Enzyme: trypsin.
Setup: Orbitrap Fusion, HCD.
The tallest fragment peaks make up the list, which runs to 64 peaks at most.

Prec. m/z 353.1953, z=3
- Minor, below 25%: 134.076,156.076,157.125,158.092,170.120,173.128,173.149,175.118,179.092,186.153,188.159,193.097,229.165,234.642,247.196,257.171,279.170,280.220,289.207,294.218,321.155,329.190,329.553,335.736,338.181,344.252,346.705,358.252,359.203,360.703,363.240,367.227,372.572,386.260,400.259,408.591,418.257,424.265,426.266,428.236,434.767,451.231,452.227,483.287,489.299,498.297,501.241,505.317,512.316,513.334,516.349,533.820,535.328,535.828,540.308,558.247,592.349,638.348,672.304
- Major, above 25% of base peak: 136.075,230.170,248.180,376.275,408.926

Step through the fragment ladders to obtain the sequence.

The precursor at m/z 353.1953, charge 3+, has a neutral mass of 1056.564 Da.

Series: y; read from: C-terminus; start: water plus a proton (19.018):
y1 175.118: +156.100 = R
y2 338.181: +163.063 = Y
y3 501.241: +163.060 = Y
y ion 672.304: +171.063 = possibly G + N (order not shown)
Remaining mass between the last y ion and MH+: 385.27 = R with the terminal +229.16

From these steps alone: (+229.16)-R[171.063]YYR.

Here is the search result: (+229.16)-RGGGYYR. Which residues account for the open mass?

GGG accounts for the 171.063 gap (calc. 171.064).
Total: 1056.567 Da calculated, 1056.564 Da from the precursor.

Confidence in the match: 99%
Peaks accounted for:
m/z 175.118: y1
m/z 338.181: y2
m/z 501.241: y3
m/z 672.304: y6
m/z 279.170: b4++
m/z 360.703: b5++
m/z 158.092: y1-NH3
m/z 321.155: y2-NH3
m/z 426.266: b2-NH3
m/z 483.287: b3-NH3
m/z 540.308: b4-NH3
m/z 136.075: imm Y
m/z 230.170: whole tag